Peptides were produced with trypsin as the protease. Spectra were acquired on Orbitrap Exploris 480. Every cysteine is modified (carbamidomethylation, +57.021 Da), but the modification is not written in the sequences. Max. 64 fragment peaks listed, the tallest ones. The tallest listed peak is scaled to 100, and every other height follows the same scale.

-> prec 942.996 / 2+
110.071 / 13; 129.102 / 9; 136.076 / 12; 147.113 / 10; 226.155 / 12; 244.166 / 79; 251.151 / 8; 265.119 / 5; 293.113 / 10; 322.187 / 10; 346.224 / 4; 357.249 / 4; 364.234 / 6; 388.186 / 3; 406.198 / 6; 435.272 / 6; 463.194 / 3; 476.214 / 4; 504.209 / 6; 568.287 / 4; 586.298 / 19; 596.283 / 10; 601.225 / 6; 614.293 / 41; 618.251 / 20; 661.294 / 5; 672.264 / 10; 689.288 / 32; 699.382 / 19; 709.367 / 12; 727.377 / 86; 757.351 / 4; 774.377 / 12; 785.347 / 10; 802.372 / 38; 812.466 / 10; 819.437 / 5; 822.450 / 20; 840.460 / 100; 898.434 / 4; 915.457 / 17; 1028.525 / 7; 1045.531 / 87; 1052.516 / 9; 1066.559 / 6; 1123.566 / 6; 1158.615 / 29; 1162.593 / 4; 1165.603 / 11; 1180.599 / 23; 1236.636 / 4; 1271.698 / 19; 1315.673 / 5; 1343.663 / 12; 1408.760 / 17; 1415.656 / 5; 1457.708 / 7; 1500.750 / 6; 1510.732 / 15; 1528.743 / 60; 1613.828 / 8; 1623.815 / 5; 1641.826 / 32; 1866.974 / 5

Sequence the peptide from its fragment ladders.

The neutral mass calculated from the precursor m/z 942.996 and charge 2+ is 1883.977 Da.

y series | from C-terminus | start H2O + H+ (19.018):
y1 147.113: +128.095 = K
y2 244.166: +97.053 = P
y3 357.249: +113.083 = L/I
y? 819.437: +462.188 = unidentified residues
y? 1045.531: +226.094 = a gap that may be E + P (this step gives no order)
y? 1158.615: +113.084 = L/I
y? 1271.698: +113.083 = L/I
y? 1408.760: +137.062 = H
Delta (MH+ - last y): 476.22 = unidentified residues

b series, read from the N-terminus, starting from a proton (1.007):
b2 293.113: +292.106 = a gap that may be E + Y (this step gives no order)
b3 406.198: +113.085 = L/I
b5 614.293: +208.095 = a gap that may be A + H (this step gives no order)
b6 727.377: +113.084 = L/I
b7 840.460: +113.083 = L/I
b9 1066.559: +226.099 = a gap that may be E + P (this step gives no order)
b? 1180.599: +114.040 = maybe N, or G + G
b? 1343.663: +163.064 = Y
b? 1457.708: +114.045 = N
b? 1528.743: +71.035 = A
b? 1641.826: +113.083 = L/I
MH+ - H2O - last b ion: 225.15 = a gap that may be K + P (this step gives no order)

From b 406.198, y 1408.760 and the neutral mass: 71.03 = A

Putting the steps together: [292.106]LAHLL[226.099][114.040]YNALPK. This is not a full sequence. Read L as L or I.

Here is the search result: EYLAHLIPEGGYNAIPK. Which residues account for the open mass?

292.106: EY, 292.106 by calculation
226.099: PE, 226.095 by calculation
114.040: GG, 114.043 by calculation
The peptide's calculated mass is 1883.978 Da.

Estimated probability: 0.99
Interpreted peaks: 110.071 is Imm-H, 129.102 is y1-H2O, 136.076 is Imm-Y, 147.113 is y1, 226.155 is y2-H2O, 244.166 is y2, 251.151 is internal HL, 265.119 is a2, 293.113 is b2, 322.187 is internal LAH, 357.249 is y3, 364.234 is internal HLI, 388.186 is b3-H2O, 406.198 is b3, 435.272 is internal LAHL, 504.209 is internal PEGGY, 586.298 is a5, 596.283 is b5-H2O, 614.293 is b5, 618.251 is internal PEGGYN, 699.382 is a6, 709.367 is b6-H2O, 727.377 is b6, 812.466 is a7, 819.437 is y8, 822.450 is b7-H2O, 840.460 is b7, 1045.531 is y10, 1066.559 is b9, 1158.615 is y11, 1162.593 is b11-H2O, 1180.599 is b11, 1271.698 is y12, 1315.673 is a12, 1343.663 is b12, 1408.760 is y13, 1457.708 is b13, 1500.750 is a14, 1510.732 is b14-H2O, 1528.743 is b14, 1613.828 is a15, 1623.815 is b15-H2O, 1641.826 is b15